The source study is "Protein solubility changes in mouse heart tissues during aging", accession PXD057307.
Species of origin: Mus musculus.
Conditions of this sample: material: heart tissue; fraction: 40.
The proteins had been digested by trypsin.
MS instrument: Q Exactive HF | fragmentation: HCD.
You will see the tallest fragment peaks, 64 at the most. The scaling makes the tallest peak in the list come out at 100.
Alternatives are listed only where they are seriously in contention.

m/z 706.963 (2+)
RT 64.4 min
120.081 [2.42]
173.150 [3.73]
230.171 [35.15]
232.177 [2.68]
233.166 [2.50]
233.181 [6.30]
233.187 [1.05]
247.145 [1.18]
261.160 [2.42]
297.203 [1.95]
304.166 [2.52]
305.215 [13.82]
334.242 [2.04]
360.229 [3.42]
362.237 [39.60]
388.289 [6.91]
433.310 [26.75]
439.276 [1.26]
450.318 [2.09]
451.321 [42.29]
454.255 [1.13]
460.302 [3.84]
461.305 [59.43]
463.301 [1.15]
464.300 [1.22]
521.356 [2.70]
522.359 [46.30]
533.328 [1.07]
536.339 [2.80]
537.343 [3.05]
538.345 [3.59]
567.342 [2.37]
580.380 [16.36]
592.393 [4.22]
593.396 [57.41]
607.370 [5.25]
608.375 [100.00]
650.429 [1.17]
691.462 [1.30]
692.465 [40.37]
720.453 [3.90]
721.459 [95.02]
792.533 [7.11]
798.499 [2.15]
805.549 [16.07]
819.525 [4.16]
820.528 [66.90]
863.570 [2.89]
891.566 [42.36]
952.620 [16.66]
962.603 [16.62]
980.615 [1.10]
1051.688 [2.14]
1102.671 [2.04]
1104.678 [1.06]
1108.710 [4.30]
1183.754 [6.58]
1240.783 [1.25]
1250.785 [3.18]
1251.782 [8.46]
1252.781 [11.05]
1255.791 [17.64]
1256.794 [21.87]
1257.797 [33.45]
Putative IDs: {"(+304.21)-GVFIVAAK(+304.21)": "99%"}
Modified residues: a TMTpro tag on the N-terminus and a TMTpro tag on K8; Elemental formula: C55[13C]14H115N11[15N]4O15; Matched intensity: 77%; Backbone bonds with an ion: 7 of 7; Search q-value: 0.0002; Protein match: 3-ketoacyl-CoA thiolase, mitochondrial (Acaa2, Q8BWT1); Position in protein: 6-13
Fragment ions:
120.081 [2.42] = immonium F
173.150 [3.73] = unknown
230.171 [35.15] = unknown
232.177 [2.68] = unknown
233.166 [2.50] = internal FI-CO
233.181 [6.30] = unknown
233.187 [1.05] = unknown
247.145 [1.18] = internal VF
261.160 [2.42] = internal FI
297.203 [1.95] = unknown
304.166 [2.52] = unknown
305.215 [13.82] = tag ion
334.242 [2.04] = a1
360.229 [3.42] = internal VFI
362.237 [39.60] = b1
388.289 [6.91] = unknown
433.310 [26.75] = a2
439.276 [1.26] = unknown
450.318 [2.09] = unknown
451.321 [42.29] = y1
454.255 [1.13] = unknown
460.302 [3.84] = unknown
461.305 [59.43] = b2
463.301 [1.15] = unknown
464.300 [1.22] = unknown
521.356 [2.70] = unknown
522.359 [46.30] = y2
533.328 [1.07] = unknown
536.339 [2.80] = unknown
537.343 [3.05] = unknown
538.345 [3.59] = unknown
567.342 [2.37] = unknown
580.380 [16.36] = a3
592.393 [4.22] = unknown
593.396 [57.41] = y3
607.370 [5.25] = unknown
608.375 [100.00] = b3
650.429 [1.17] = unknown
691.462 [1.30] = unknown
692.465 [40.37] = y4
720.453 [3.90] = unknown
721.459 [95.02] = b4
792.533 [7.11] = a5
798.499 [2.15] = unknown
805.549 [16.07] = y5
819.525 [4.16] = unknown
820.528 [66.90] = b5
863.570 [2.89] = a6
891.566 [42.36] = b6
952.620 [16.66] = y6
962.603 [16.62] = b7
980.615 [1.10] = unknown
1051.688 [2.14] = y7
1102.671 [2.04] = unknown
1104.678 [1.06] = unknown
1108.710 [4.30] = unknown
1183.754 [6.58] = unknown
1240.783 [1.25] = unknown
1250.785 [3.18] = unknown
1251.782 [8.46] = unknown
1252.781 [11.05] = unknown
1255.791 [17.64] = unknown
1256.794 [21.87] = unknown
1257.797 [33.45] = unknown